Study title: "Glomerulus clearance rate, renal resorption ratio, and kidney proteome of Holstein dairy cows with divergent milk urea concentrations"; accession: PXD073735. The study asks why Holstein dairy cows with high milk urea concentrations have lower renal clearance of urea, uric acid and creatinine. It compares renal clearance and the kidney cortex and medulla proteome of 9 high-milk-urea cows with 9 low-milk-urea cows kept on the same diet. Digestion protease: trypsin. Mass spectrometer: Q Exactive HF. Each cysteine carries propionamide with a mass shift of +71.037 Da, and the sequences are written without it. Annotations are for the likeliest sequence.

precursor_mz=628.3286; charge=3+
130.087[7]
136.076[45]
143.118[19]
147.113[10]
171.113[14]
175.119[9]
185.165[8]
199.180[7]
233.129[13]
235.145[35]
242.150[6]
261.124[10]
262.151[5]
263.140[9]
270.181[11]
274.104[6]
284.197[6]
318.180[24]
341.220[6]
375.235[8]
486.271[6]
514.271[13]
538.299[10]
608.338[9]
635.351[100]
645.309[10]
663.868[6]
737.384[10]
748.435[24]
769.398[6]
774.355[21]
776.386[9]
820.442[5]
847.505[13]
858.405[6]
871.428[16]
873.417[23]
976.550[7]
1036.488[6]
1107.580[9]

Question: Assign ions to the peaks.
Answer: 175.119 (y1); 262.151 (y2); 375.235 (y3); 538.299 (y4); 635.351 (y5); 318.180 (y5^2+); 748.435 (y6); 847.505 (y7); 976.550 (y8); 1107.580 (y9); 263.140 (b2); 1036.488 (b9); 235.145 (a2); 233.129 (int. PY-CO); 261.124 (int. PY); 645.309 (int. PYGPVM); 136.076 (imm Y)

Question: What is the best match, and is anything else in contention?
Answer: YVPYGPVMEVLPYLSR, probability 0.99

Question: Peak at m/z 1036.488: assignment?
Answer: Peak at m/z 1036.488, assigned b9: the first 9 residues (YVPYGPVME), charge 1+.

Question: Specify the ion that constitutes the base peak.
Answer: m/z 635.351, ion y5, the last 5 residues (PYLSR), charge 1+.

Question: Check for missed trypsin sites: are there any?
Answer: Missed sites: 0.

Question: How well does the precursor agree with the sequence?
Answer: A theoretical m/z of 628.3306 puts the error at -3.1 ppm.